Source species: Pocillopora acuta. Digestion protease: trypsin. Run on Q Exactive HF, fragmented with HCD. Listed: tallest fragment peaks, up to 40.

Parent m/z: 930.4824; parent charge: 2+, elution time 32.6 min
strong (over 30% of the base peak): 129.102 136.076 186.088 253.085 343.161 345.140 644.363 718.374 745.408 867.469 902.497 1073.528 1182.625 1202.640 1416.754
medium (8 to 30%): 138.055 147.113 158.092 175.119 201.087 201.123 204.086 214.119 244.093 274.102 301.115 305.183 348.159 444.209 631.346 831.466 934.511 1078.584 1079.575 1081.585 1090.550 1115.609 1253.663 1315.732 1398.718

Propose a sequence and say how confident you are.
SGEAVTLSNVAISGDIAQK [0.90]

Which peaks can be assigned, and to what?
- 129.102: y1-H2O
- 1416.754: y14
- 1202.640: y12
- 718.374: y7
- 345.140: b4
- 902.497: y9
- 444.209: b5
- 147.113: y1
- 274.102: b3
- 1315.732: y13
- 831.466: y8
- 1115.609: y11
- 631.346: y6
Likely co-fragmented peptide: VNEVYATFFTSKQPAR, 2+, precursor 929.48. Ions: y1 175.119, b2 214.119, b3 343.161, y8 934.511, y9 1081.585, y10 1182.625, y11 1253.663